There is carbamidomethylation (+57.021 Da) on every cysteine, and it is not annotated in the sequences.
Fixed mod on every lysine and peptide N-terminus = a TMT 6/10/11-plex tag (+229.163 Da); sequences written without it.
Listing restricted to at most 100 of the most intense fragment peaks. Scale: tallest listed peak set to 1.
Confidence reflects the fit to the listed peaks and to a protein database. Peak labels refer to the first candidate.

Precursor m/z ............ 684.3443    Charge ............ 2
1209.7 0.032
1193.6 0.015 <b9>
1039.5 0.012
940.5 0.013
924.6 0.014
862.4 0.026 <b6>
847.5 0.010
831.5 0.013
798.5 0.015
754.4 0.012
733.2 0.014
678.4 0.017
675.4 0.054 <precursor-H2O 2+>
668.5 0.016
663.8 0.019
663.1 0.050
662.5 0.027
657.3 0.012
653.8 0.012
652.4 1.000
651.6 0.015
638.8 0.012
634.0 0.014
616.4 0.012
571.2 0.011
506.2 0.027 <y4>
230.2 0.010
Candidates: {"GM[Oxidation]SIVEAMER": "85%"}
PTMs: oxidation on M2
Formula: C53[13C]4H99N14[15N]O19S2
Precursor mass error: -3.4 ppm
Share of listed intensity explained: 8%
Observed mass: 1366.674 Da

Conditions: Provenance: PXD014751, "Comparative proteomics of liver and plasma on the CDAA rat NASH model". Origin (species): Rattus norvegicus. Experimental condition: strain: Han Wistar (RjHan:WI); time: 12 weeks on diet; diet: CDAA and CSAA animals mixed in one TMT plex. Protein cleavage by trypsin. Which instrument and fragmentation? Orbitrap Fusion Lumos and CID. Fragment masses are of low resolution, good to about 0.5 m/z.